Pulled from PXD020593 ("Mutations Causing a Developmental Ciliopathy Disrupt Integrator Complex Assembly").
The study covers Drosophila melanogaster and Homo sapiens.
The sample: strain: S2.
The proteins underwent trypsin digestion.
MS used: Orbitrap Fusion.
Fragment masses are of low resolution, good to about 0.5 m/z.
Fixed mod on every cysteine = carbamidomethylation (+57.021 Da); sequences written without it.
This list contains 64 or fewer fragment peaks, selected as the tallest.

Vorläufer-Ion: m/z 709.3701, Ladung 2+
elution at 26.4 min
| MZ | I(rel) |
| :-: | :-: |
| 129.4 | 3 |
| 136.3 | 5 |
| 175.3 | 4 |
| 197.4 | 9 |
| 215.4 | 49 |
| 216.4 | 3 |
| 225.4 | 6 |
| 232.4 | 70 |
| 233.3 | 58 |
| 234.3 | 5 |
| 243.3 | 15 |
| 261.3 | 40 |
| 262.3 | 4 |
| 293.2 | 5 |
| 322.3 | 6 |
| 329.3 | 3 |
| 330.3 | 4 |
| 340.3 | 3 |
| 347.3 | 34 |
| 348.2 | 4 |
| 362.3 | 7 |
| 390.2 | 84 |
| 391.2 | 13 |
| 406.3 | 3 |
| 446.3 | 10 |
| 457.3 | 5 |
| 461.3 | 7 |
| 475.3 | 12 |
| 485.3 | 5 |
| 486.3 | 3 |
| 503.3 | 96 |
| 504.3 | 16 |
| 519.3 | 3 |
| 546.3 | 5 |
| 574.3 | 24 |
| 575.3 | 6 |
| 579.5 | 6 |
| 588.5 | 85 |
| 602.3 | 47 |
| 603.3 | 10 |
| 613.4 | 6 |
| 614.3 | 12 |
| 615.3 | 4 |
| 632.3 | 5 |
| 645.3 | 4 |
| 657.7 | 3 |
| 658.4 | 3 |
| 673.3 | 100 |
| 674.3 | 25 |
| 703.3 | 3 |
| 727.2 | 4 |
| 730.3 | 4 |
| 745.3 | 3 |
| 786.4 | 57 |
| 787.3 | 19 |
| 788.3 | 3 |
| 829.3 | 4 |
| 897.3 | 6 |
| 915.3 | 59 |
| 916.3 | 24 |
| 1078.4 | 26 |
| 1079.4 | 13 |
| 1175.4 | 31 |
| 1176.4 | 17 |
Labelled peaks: 347.3 -> y3 +GDR, 915.3 -> y9, 1175.4 -> y11 +M(ox)L, 588.5 -> y11++, 243.3 -> b2 +NQ, 390.2 -> b3 +M(ox), 645.3 -> b6 +LAA, 329.3 -> y3-H2O, 330.3 -> y3-NH3, 362.3 -> a3, 475.3 -> a4, 546.3 -> a5, 503.3 -> y4 or b4, 574.3 -> b5 or y5, 391.2 -> b3 M+1, 916.3 -> y9 M+1, 1176.4 -> y11 M+1
First choice: NQM(ox)LAAAKARGDR, probability 75%; IEFIEEKQPER, probability 10%; none of these, probability 15%
The evidence is split between these peptides.
Observed mass: 1416.726 Da